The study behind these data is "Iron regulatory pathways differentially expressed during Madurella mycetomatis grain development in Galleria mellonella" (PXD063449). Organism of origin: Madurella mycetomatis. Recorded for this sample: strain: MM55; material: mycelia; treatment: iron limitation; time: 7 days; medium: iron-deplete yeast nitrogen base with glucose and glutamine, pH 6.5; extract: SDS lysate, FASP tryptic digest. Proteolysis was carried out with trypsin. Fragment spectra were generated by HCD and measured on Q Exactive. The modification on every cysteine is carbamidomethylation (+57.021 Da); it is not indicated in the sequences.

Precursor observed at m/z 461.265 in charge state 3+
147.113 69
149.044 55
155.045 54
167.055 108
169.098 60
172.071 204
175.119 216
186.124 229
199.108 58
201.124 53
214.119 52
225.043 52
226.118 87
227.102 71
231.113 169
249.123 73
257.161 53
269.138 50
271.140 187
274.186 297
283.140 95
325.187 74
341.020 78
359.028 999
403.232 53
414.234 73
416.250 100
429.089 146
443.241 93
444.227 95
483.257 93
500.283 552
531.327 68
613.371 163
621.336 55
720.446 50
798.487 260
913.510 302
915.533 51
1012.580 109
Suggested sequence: VGNVVDGKIPEVR
Reliability: very high
Other candidates: none found
Modifications: none
Elemental formula: C60H104N18O19
Monoisotopic mass: 1380.7725 Da
Source protein: Elongation factor 3 (MMYC01_209947, A0A175VSP3)
Protein positions: 329-341
Order not fixed by the main ion series: V1-N3, G7-K8
Fragment ions: 175.12 = y_1 | 274.19 = y_2 | 403.23 = y_3 | 500.28 = y_4 | 613.37 = y_5 | 798.49 = y_7 | 913.51 = y_8 | 1012.58 = y_9 | 271.14 = b_3 | 257.16 = y_2-NH3 | 483.26 = y_4-NH3 | 172.07 = internal-GN | 186.12 = internal-GK | 199.11 = internal-PE-CO | 214.12 = internal-NV | 227.10 = internal-PE | 414.23 = internal-DGKI